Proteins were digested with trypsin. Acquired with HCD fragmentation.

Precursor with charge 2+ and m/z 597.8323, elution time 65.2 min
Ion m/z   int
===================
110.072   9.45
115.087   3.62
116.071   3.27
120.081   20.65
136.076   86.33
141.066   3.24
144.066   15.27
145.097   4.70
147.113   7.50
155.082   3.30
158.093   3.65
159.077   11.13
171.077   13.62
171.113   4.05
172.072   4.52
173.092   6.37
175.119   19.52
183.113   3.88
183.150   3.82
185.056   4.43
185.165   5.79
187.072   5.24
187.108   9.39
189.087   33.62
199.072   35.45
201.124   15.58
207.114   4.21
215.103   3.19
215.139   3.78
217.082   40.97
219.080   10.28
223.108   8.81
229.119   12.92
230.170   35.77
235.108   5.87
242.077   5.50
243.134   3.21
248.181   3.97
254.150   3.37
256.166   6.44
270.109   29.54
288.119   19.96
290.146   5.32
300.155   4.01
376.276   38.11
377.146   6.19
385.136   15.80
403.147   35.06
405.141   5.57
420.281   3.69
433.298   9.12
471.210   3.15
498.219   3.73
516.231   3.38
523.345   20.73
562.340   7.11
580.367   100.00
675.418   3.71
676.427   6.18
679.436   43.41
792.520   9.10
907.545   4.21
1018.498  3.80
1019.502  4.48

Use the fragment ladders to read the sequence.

A precursor at m/z 597.8323 with charge 2+ means a neutral mass of 1193.650 Da.

y series, read from the C-terminus, beginning at water plus a proton (19.018):
y1 376.276: +357.258 = K(+229.16)
y2 523.345: +147.069 = F
y3 580.367: +57.022 = G
y4 679.436: +99.069 = V
y5 792.520: +113.084 = L/I
y6 907.545: +115.025 = D
Whole peptide (MH+) minus the last y ion: 287.11 = a gap that fits T + W (order open)

b ions: N-terminus first, starting mass one proton (1.007):
b2 217.082: +216.075 = a gap that fits D + T, or E + S (order open)
b3 288.119: +71.037 = A
b4 403.147: +115.028 = D
b5 516.231: +113.084 = L/I

Putting the steps together: <gap 216.075>ADLVGFK[TMT6plex]. This is not a full sequence. Each L may be isoleucine.

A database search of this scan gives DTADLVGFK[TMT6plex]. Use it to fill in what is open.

DT accounts for the 216.075 gap (calc. 216.075).
The whole peptide comes to 1193.649 Da, against 1193.650 measured.

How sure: 99%
Assigned peaks: y1 376.276; y2 523.345; y3 580.367; y4 679.436; y5 792.520; y6 907.545; b2 217.082; b3 288.119; b4 403.147; b5 516.231; b2-H2O 199.072; b3-H2O 270.109; b4-H2O 385.136; b5-H2O 498.219; a2 189.087; internal-TA-CO 145.097; internal-TA-H2O 155.082; internal-AD-CO 159.077; internal-TA 173.092; internal-AD 187.072; internal-DL-CO 201.124; internal-DL 229.119; internal-ADL 300.155; immonium F 120.081; tag ion 230.170